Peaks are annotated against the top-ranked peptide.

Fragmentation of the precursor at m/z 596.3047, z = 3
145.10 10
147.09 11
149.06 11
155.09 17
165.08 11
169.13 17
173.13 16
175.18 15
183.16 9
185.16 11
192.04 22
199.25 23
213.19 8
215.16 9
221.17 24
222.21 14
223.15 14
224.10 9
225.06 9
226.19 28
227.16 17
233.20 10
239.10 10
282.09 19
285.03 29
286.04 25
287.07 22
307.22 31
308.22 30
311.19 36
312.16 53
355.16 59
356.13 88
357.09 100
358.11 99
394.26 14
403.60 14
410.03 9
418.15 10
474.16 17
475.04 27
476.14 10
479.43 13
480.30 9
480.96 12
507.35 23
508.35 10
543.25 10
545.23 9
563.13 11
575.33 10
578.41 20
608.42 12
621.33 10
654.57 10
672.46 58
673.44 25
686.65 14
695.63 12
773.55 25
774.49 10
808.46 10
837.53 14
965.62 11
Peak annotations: 175.18 y1, 474.16 y4, 575.33 y5, 672.46 y6, 773.55 y7, 695.63 y13^2, 173.13 b2, 145.10 a2, 673.44 y6 isotope, 774.49 y7 isotope
Leading candidate: ATPGAPALTSM[Oxidation]TPTAVER
Match confidence: 85%
Competing matches: none in contention
Modifications: oxidation on M11
Calculated monoisotopic mass: 1785.8931 Da
Precursor mass error: -0.5 ppm
Intensity explained: 15%
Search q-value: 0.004
Measured neutral mass: 1785.892 Da
Residues whose order the peaks leave open: A1-T2, P3-A5, P6-M11, A15-E17

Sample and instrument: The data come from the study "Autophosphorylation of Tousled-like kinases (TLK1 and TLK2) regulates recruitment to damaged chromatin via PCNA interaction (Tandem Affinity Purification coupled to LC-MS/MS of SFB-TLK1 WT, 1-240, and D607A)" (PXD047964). The sample under study is from Homo sapiens. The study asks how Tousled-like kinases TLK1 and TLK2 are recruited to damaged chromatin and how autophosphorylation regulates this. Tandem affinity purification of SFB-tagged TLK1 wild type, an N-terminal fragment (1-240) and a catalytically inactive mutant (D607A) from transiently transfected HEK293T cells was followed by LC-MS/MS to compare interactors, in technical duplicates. The sample: strain: HEK293T; material: cells; treatment: tandem affinity purification with SFB-TLK1 bait; extract: streptavidin and S-protein affinity purified complexes. Peptides were produced with trypsin as the protease. The mass spectrometer used for acquisition was Orbitrap Fusion Lumos. Fragment m/z values are accurate only to about 0.5.